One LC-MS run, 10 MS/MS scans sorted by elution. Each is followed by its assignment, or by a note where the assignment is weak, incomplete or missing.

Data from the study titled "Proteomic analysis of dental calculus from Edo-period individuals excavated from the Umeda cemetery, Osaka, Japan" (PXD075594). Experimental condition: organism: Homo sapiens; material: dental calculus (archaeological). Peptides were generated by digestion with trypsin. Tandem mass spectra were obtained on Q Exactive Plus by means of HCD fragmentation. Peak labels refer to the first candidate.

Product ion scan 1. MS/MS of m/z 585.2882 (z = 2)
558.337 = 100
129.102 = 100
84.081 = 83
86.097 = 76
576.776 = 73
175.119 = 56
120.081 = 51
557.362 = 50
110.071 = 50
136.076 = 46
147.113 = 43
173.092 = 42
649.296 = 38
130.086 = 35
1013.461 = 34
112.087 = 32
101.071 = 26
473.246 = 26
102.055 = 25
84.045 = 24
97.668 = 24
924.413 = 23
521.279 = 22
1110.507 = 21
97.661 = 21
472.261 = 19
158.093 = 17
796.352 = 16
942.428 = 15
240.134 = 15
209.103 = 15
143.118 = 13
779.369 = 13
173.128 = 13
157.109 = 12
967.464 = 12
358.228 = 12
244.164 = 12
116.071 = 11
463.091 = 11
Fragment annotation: 576.776 -> prec-NH3(2+), 175.119 -> y(1), 120.081 -> Imm-F, 136.076 -> Imm-Y, 649.296 -> b(5), 1013.461 -> y(8), 112.087 -> Imm-R-NH3, 101.071 -> Imm-Q, 102.055 -> Imm-E, 84.045 -> Imm-E-H2O, 924.413 -> b(7), 521.279 -> y(4), 158.093 -> y(1)-NH3, 796.352 -> b(6), 942.428 -> y(7), 779.369 -> y(6), 157.109 -> y(1)-H2O
Best match: RAYQ(deam)EFQAR [0.98]

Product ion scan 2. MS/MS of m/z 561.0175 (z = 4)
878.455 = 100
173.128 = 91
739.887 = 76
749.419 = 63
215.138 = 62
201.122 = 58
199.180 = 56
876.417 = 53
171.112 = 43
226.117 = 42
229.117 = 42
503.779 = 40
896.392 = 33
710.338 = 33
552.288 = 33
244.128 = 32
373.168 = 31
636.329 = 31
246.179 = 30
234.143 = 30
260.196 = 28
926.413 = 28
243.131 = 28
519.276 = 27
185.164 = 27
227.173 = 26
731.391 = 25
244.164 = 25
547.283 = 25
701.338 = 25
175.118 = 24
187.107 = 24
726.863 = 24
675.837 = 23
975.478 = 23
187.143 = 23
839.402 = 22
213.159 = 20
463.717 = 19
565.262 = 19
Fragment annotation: 171.112 -> b(2), 710.338 -> y(5), 926.413 -> y(7), 547.283 -> y(4), 839.402 -> y(6), 463.717 -> y(7)(2+)
Best match: VAQIRGEIEN(deam)SDSEYDREK picked at isotope +2 [0.40] / VAQ(deam)IRGEIENSDSEYDREK picked at isotope +2 [0.20]

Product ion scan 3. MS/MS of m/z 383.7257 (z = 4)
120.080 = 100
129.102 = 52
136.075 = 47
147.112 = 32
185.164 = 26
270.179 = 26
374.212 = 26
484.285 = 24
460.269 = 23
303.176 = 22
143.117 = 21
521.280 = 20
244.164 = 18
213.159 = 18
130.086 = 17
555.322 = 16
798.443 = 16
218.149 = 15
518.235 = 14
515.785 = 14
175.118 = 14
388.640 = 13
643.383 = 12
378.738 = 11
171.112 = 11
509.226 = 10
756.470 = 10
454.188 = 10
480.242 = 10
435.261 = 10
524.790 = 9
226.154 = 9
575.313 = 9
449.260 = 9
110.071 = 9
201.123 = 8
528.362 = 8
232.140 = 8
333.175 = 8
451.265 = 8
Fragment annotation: 120.080 -> Imm-F, 374.212 -> y(4), 303.176 -> y(3), 521.280 -> y(5), 798.443 -> b(7), 175.118 -> y(1), 449.260 -> b(8)(2+), 232.140 -> y(2)
Best match: AKREALEVIFAAGR picked at isotope +1 [0.99]

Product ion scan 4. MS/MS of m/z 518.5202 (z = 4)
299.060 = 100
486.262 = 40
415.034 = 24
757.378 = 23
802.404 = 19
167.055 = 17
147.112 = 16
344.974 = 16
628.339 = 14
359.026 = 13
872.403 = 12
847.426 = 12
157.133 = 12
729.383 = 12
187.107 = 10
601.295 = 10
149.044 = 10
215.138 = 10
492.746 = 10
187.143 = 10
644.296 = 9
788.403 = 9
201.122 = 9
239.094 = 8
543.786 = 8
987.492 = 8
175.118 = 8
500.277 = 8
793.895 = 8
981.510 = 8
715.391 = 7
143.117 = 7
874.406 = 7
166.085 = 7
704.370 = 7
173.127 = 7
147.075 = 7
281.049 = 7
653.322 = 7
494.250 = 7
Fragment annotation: 486.262 -> internal LN(deam)RT, 757.378 -> b(6), 628.339 -> b(5), 729.383 -> a(6), 601.295 -> y(11)(2+), 215.138 -> b(2), 187.143 -> a(2), 543.786 -> y(10)(2+), 987.492 -> y(9), 500.277 -> b(4), 874.406 -> y(8), 147.075 -> y(2), 653.322 -> y(17)(3+), 494.250 -> y(9)(2+)
Best match: LTREQQ(deam)LDVLN(deam)RTFHAGA [0.95]

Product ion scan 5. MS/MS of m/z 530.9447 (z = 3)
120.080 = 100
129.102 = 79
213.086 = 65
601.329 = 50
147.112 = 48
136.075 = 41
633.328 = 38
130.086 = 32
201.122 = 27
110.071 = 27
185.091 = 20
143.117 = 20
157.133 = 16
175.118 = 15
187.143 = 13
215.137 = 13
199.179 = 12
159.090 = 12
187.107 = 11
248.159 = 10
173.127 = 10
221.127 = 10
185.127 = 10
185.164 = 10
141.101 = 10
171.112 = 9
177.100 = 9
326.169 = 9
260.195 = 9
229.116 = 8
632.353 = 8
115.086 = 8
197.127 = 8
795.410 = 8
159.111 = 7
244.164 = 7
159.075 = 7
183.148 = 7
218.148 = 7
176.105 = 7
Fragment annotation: 120.080 -> Imm-F, 129.102 -> y(1)-H2O, 213.086 -> b(2), 601.329 -> y(10)-CH4SO(2+), 147.112 -> y(1), 633.328 -> y(10)(2+), 130.086 -> y(1)-NH3, 185.091 -> a(2), 248.159 -> y(2), 326.169 -> b(3)
Best match: PDIPM(ox)ELRVEFTK [0.75]

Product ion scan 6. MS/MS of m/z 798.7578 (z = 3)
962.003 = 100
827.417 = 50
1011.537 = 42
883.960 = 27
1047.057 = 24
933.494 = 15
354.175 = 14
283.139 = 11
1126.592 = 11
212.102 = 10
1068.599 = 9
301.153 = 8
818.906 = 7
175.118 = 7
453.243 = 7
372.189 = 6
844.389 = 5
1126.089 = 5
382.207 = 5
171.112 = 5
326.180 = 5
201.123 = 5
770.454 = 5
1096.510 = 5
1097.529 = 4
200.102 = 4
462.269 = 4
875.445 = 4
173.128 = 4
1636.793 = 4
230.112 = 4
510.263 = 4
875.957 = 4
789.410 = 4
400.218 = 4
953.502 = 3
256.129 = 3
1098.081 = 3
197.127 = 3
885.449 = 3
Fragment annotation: 962.003 -> y(18)(2+), 827.417 -> y(15)(2+), 1011.537 -> y(19)(2+), 883.960 -> y(16)(2+), 1047.057 -> y(20)(2+), 933.494 -> y(17)(2+), 354.175 -> b(5)-H2O, 283.139 -> b(4)-H2O, 1126.592 -> y(22)(2+) M+1, 212.102 -> internal PGG, 301.153 -> b(4), 818.906 -> y(15)-NH3(2+), 175.118 -> y(1), 453.243 -> b(6)-H2O, 372.189 -> b(5), 844.389 -> y(7), 1126.089 -> y(22)(2+), 171.112 -> internal AV, 201.123 -> internal TV, 200.102 -> b(3), 875.445 -> y(16)-NH3(2+), 173.128 -> internal TV-CO, 1636.793 -> y(15)-NH3, 230.112 -> internal AGT, 510.263 -> b(7)-H2O
Best match: AAGTAVGVLPGGRLTVENAYAYSR picked at isotope +1 [0.90]

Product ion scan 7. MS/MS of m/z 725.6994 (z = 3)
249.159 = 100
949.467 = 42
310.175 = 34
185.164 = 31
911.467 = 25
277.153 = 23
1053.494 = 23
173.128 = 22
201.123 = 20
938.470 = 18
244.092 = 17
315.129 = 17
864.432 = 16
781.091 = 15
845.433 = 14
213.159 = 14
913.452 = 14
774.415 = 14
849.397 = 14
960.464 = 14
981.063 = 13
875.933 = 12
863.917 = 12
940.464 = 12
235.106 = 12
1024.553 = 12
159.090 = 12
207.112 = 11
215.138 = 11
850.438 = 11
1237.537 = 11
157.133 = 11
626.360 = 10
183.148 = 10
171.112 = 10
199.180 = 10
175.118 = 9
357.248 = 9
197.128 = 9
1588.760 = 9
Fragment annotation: 249.159 -> a(2), 949.467 -> y(16)(2+), 310.175 -> y(2), 277.153 -> b(2), 845.433 -> y(7), 960.464 -> y(8), 875.933 -> y(15)(2+), 940.464 -> y(16)-H2O(2+)
Best match: YIFATRVSFEDGTYTIYK picked at isotope +1 [0.90]

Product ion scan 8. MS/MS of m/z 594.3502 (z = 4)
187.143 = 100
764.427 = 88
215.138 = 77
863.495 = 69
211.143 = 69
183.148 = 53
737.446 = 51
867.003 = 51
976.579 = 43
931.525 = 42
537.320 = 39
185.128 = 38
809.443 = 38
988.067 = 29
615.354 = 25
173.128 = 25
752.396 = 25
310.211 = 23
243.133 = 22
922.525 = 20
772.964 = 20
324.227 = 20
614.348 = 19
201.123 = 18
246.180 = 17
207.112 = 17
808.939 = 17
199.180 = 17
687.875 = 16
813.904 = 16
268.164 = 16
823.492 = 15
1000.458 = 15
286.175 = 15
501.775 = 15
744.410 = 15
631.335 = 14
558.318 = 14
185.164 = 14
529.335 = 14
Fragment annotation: 737.446 -> y(13)(2+), 867.003 -> y(16)(2+), 931.525 -> y(17)(2+), 185.128 -> b(2), 988.067 -> y(18)(2+), 922.525 -> y(17)-H2O(2+), 772.964 -> y(14)(2+), 246.180 -> y(2), 268.164 -> b(3)-H2O, 823.492 -> y(15)(2+), 286.175 -> b(3)
Best match: AITLLESTAPAHRVLAQELLVK picked at isotope +1 [0.90]

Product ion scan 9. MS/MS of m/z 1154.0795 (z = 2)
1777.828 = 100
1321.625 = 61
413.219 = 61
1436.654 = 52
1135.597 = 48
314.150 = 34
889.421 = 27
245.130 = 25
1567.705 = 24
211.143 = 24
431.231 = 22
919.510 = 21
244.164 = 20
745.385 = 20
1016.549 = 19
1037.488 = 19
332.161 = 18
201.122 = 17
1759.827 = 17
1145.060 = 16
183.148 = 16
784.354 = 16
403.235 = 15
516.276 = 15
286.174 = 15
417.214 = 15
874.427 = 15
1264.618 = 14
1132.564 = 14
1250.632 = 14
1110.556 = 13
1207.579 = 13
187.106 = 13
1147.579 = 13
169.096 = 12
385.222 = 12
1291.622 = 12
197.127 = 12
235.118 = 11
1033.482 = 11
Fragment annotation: 1777.828 -> y(19), 1321.625 -> y(15), 413.219 -> b(4)-H2O, 1436.654 -> y(16), 314.150 -> b(3)-H2O, 889.421 -> y(19)(2+), 245.130 -> b(2), 1567.705 -> y(17), 211.143 -> internal PL, 431.231 -> b(4), 244.164 -> y(2), 745.385 -> y(9), 1037.488 -> y(11), 332.161 -> b(3), 201.122 -> internal LS, 1759.827 -> y(19)-H2O, 1145.060 -> prec-H2O(2+), 183.148 -> internal PL-CO, 784.354 -> y(17)(2+), 403.235 -> a(4), 516.276 -> y(6), 286.174 -> internal SVV, 874.427 -> y(10), 1264.618 -> y(14), 1132.564 -> y(12)-H2O, 1207.579 -> y(13), 187.106 -> internal SV, 169.096 -> internal AP, 197.127 -> internal VP
Best match: MLSVVPLMN(deam)GGGLYETGAGGSAPK [0.90]

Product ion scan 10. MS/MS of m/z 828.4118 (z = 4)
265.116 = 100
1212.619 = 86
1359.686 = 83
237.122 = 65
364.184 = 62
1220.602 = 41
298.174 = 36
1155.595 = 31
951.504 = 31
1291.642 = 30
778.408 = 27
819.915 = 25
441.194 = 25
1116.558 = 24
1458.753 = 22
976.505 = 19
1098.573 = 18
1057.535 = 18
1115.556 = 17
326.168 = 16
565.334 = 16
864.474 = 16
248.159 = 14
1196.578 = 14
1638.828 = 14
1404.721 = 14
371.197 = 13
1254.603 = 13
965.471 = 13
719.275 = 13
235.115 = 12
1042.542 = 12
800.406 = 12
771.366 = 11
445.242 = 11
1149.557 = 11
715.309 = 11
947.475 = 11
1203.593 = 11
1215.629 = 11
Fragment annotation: 265.116 -> b(2), 237.122 -> a(2), 364.184 -> b(3), 1220.602 -> y(10), 1291.642 -> y(11), 819.915 -> y(14)(2+), 441.194 -> internal PDLD, 976.505 -> y(8)-H2O, 1057.535 -> y(19)(2+), 326.168 -> internal LPD, 1196.578 -> y(21)(2+), 1638.828 -> y(14), 1404.721 -> y(12), 371.197 -> y(3), 235.115 -> internal PH
Best match: TYVLPDLDYDYGALAPHIAPEIMELHHSK picked at isotope +2 [0.90]